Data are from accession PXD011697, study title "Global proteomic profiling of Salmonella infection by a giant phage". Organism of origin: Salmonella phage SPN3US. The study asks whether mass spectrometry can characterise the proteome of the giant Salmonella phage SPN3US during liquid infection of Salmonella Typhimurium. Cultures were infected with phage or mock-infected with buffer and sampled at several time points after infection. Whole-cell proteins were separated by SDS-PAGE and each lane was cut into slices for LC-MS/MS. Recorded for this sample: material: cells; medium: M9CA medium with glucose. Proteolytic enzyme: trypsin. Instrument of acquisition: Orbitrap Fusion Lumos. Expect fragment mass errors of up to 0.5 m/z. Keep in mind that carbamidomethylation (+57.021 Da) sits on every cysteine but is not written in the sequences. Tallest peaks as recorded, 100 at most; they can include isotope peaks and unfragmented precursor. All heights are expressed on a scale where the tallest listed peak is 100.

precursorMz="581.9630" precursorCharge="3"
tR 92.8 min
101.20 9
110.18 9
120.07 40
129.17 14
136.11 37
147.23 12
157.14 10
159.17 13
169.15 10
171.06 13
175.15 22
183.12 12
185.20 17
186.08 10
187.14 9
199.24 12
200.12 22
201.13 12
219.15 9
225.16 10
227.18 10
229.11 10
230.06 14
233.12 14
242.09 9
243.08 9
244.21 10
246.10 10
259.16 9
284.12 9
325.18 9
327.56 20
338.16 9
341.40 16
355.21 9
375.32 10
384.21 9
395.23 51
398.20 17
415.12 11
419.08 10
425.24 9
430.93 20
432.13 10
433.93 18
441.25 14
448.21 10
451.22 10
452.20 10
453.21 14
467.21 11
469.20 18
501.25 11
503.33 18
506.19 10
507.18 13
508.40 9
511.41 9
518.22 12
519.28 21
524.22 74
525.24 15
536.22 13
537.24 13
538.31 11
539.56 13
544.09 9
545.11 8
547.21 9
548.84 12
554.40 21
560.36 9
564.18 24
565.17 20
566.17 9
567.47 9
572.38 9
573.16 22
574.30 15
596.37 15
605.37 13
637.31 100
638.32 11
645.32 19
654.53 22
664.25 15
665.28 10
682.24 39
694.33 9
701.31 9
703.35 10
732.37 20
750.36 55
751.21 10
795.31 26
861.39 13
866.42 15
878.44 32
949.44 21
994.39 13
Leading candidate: TQAM[+15.9949]AYLAQLIEGYR
ID confidence: very strong, 99%
Lower-ranked matches: none
Mods: oxidation on M4 | Elemental formula: C77H122N20O24S | Error: +0.6 ppm | Matched intensity: 42% | Bonds covered: 12 of 14 | Residues whose order the peaks leave open: T1-Q2, A3-M4
Assigned peaks:
136.11 imm. Y
175.15 y1
230.06 b2
284.12 b3-NH3
338.16 y2
395.23 y3
398.20 b7²⁺
448.21 b4
506.19 y4-H2O
507.18 y4-NH3
519.28 b5
524.22 y4
525.24 y4+i
554.40 b10²⁺
637.31 y5
638.32 y5+i
664.25 b6-H2O
682.24 b6
732.37 y6-H2O
750.36 y6
751.21 y6+i
795.31 b7
866.42 b8
878.44 y7
949.44 y8
994.39 b9